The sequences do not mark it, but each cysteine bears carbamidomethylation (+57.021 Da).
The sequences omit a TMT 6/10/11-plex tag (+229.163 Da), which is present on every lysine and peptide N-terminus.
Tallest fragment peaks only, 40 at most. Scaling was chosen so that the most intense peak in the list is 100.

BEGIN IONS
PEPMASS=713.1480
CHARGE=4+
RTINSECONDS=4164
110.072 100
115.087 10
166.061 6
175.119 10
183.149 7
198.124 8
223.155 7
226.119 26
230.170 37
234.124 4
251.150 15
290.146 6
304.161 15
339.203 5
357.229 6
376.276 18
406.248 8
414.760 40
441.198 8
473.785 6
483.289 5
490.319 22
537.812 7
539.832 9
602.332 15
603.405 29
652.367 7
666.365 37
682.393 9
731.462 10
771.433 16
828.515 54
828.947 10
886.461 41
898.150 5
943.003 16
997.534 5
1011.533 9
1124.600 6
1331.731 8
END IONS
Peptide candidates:
1. TEKEQEQPIN(+0.98)DLHPQLNK (prob. 0.98)
Modified residues: deamidation on N10
Elemental formula: C116[13C]12H208N29[15N]3O40
Calculated monoisotopic mass: 2848.5539 Da
Intensity explained: 86%
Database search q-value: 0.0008
Source protein: SPARC (SPARCL1, A0A8P0PH25)
Protein positions: 184-201
Species: Canis lupus
Order not fixed by the main ion series: T1-E4, P8-I9
Peak assignments:
  376.276 y1
  490.319 y2
  603.405 y3
  731.462 y4
  828.515 y5
  414.760 y5 2+
  483.289 y6 2+
  539.832 y7 2+
  473.785 b4 2+
  537.812 b5 2+
  602.332 b6 2+
  1331.731 b7
  666.365 b7 2+
  771.433 b9 2+
  828.947 b10 2+
  886.461 b11 2+
  943.003 b12 2+
  1011.533 b13 2+
  406.248 y5-NH3 2+
  198.124 QP-CO internal
  223.155 LH-CO internal
  226.119 QP internal
  251.150 LH internal
  339.203 QPI internal
  441.198 PIN(+0.98)D internal
  110.072 immonium H
  230.170 tag ion

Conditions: Taxonomy: Canis lupus familiaris. Recorded for this sample: material: cerebrospinal fluid. The digestion used trypsin. MS instrument: Q Exactive Plus.